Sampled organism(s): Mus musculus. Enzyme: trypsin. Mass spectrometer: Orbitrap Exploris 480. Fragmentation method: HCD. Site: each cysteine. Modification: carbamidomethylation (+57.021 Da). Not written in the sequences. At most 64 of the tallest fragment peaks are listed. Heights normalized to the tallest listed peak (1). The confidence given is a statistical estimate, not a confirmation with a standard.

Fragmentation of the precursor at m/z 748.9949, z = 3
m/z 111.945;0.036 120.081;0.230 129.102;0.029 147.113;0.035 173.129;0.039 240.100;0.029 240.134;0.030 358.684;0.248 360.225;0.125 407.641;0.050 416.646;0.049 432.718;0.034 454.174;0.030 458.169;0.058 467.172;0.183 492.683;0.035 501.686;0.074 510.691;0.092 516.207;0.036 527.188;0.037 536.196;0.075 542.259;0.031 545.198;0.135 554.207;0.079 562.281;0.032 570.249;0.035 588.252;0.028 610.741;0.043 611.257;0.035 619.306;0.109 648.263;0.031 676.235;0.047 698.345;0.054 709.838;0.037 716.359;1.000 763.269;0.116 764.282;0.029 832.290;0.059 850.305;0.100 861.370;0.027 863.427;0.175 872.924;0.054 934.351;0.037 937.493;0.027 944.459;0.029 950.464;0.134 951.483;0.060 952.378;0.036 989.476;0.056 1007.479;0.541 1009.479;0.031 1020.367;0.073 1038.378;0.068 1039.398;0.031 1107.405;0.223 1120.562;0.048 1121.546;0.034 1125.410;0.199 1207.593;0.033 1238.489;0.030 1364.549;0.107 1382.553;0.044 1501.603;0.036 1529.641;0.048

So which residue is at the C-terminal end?
K (lysine).

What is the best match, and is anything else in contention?
RDDECSSTSSLGSFPGSDGGVK (near certain)

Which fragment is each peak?
y1+ +K 147.113
y4+ +GGV 360.225
y6+ +SD 562.281
y7+ +G 619.306
y8+ +P 716.359
y8++ 358.684
y9+ +F 863.427
y10+ +S 950.464
y11+ +G 1007.479
y12+ +L 1120.562
y13+ +S 1207.593
y15++ +TS 698.345
b4+ 516.207
b5+ +C 676.235
b6+ +S 763.269
b7+ +S 850.305
b9+ +TS 1038.378
b10+ +S 1125.410
b11+ +L 1238.489
b12++ +G 648.263
b13+ +S 1382.553
b14+ +F 1529.641
y1-H2O+ 129.102
y11-H2O+ 989.476
b7-H2O+ 832.290
b7-H2O++ 416.646
b8-H2O++ 467.172
b9-H2O+ 1020.367
b9-H2O++ 510.691
b10-H2O+ 1107.405
b10-H2O++ 554.207
b11-H2O++ 610.741
b13-H2O+ 1364.549
Imm-F 120.081

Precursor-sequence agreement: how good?
m/z calculated: 748.9940. Resulting error: +1.2 ppm.

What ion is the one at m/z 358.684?
The m/z 358.684 peak is y8++, meaning the last 8 residues (PGSDGGVK), charge 2+.

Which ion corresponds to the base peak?
m/z 716.359 is assigned as y8+, that is, the last 8 residues (PGSDGGVK), charge 1+.